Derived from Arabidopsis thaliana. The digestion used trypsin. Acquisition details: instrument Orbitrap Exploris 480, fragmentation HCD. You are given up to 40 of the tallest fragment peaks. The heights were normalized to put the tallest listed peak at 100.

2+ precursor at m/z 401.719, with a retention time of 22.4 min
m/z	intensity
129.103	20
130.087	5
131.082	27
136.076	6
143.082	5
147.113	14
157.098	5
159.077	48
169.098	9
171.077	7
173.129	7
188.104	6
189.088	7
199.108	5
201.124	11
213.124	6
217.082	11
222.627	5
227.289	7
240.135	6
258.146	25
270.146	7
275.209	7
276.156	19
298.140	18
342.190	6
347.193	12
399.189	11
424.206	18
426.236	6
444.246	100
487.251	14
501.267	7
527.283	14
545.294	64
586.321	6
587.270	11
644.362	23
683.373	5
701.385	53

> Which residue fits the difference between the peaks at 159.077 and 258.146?
The peaks are 99.069 apart, matching valine (V) with residue mass 99.068.

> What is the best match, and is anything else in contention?
TGVTPAEK, 0.99

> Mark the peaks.
y1-H2O at 129.103; y1-NH3 at 130.087; a2 at 131.082; y1 at 147.113; int. GV at 157.098; b2 at 159.077; int. PA at 169.098; int. VT-CO at 173.129; int. TP at 199.108; int. VT at 201.124; y4(2+) at 222.627; b3-H2O at 240.135; b3 at 258.146; int. TPA at 270.146; y2 at 276.156; int. PAE at 298.140; y7-H2O(2+) at 342.190; y3 at 347.193; int. TPAE at 399.189; y4-H2O at 426.236; y4 at 444.246; b6 at 527.283; y5 at 545.294; y6 at 644.362; y7-H2O at 683.373; y7 at 701.385

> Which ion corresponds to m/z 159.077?
The peak at m/z 159.077 is assigned to b2, which represents the first 2 residues (TG), charge 1+.

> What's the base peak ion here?
Ion: y4. m/z: 444.246. Corresponds to the last 4 residues (PAEK), charge 1+.